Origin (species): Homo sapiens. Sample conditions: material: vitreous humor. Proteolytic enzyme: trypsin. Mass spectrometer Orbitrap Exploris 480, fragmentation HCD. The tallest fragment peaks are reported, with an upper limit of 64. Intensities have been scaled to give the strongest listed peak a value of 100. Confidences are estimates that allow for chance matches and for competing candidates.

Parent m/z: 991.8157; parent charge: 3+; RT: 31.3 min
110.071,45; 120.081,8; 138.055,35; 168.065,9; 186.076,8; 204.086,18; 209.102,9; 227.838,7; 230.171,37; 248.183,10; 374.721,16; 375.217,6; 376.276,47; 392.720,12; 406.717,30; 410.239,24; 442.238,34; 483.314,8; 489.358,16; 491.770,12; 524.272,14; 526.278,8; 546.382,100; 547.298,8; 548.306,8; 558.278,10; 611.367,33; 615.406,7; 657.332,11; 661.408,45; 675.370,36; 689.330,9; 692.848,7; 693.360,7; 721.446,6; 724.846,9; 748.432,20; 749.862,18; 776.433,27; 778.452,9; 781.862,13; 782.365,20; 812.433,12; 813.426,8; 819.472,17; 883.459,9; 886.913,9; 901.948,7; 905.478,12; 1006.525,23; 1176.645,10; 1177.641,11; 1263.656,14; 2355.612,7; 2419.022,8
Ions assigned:
y1 376.28
y2 489.36
y3 546.38
y4 661.41
y5 776.43
y6 905.48
y7 1006.53
y9 1176.65
y10 1263.66
b4 675.37
b5 812.43
b5^2+ 406.72
b6 883.46
b6^2+ 442.24
b12^2+ 781.86
b3-CH4SO 483.31
b4-CH4SO 611.37
b5-CH4SO 748.43
b6-CH4SO 819.47
b8-H2O^2+ 558.28
internal-HA 209.10
immonium H 110.07
immonium F 120.08
tag ion 230.17
b12^2+ iso1 782.37
y9 iso1 1177.64
Peptide candidates: {"[+229.1629]-M[+15.9949]GIQHAYSENADFSGLTEDN[+0.9840]GLK[+229.1629] picked at isotope +1": 0.75, "[+229.1629]-M[+15.9949]GIQHAYSEN[+0.9840]ADFSGLTEDN[+0.9840]GLK[+229.1629]": 0.10}
Protein match: Thyroxine-binding globulin (SERPINA7, P05543) | Observed mass: 2972.425 Da (M+1 peak)